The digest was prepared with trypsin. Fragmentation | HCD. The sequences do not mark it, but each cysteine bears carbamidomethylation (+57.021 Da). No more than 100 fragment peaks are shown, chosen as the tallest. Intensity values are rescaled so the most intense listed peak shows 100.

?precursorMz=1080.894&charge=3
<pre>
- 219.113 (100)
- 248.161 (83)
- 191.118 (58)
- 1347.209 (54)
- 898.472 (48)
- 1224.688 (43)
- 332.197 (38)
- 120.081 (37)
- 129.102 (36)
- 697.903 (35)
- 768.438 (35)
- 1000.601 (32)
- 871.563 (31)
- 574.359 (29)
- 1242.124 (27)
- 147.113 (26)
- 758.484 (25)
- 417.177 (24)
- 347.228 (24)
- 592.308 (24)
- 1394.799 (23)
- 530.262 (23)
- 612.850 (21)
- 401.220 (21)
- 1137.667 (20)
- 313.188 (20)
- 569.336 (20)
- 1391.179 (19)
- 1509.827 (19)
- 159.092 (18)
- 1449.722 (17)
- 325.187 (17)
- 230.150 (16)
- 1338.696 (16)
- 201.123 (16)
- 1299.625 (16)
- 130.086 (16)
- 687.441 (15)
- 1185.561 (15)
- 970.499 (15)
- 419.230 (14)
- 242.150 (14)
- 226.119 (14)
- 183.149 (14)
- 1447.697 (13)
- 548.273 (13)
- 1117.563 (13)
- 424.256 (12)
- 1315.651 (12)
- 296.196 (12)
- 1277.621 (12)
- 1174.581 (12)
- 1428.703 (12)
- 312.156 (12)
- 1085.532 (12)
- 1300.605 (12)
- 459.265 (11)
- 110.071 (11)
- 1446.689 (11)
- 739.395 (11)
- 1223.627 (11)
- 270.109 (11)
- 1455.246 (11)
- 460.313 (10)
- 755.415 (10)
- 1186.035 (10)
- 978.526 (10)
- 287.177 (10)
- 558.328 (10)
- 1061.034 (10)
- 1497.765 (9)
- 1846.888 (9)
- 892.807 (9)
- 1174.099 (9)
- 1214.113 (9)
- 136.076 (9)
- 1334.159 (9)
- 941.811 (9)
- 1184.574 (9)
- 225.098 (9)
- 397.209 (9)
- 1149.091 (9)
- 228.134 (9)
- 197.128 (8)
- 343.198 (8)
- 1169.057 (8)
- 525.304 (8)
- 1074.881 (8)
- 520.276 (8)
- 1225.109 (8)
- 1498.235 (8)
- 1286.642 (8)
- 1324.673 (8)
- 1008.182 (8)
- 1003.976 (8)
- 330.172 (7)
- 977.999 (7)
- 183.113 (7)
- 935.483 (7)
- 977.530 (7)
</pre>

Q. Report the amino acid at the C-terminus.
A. K, that is, lysine.

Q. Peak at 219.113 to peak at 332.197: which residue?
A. Gap 113.084: leucine or isoleucine (L/I), residue mass 113.084.

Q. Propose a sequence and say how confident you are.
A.
* AFLSEPIGEKDVCWVDGISHELAINLVTK, probability 99%

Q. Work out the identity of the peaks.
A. 147.113: y1, 248.161: y2, 347.228: y3, 460.313: y4, 574.359: y5, 687.441: y6, 758.484: y7, 871.563: y8, 1000.601: y9, 1137.667: y10, 569.336: y10 2+, 1224.688: y11, 612.850: y11 2+, 1394.799: y13, 697.903: y13 2+, 1509.827: y14, 755.415: y14 2+, 977.999: y17 2+, 1149.091: y20 2+, 1242.124: y22 2+, 1347.209: y24 2+, 1455.246: y26 2+, 970.499: y26 3+, 219.113: b2, 332.197: b3, 419.230: b4, 548.273: b5, 1446.689: b13, 1846.888: b16, 1185.561: b21 2+, 1277.621: b23 2+, 1334.159: b24 2+, 1391.179: b25 2+, 129.102: y1-H2O, 130.086: y1-NH3, 230.150: y2-H2O, 1338.696: y24-NH3 2+, 401.220: b4-H2O, 530.262: b5-H2O, 1428.703: b13-H2O, 191.118: a2, 520.276: a5, 1074.881: parent-H2O 3+, 183.113: int LS-H2O, 201.123: int LS, 225.098: int SH, 228.134: int IN, 343.198: int KDV, 397.209: int EPIG, 525.304: int PIGEK, 110.071: immonium H, 120.081: immonium F, 159.092: immonium W, 1447.697: b13 iso1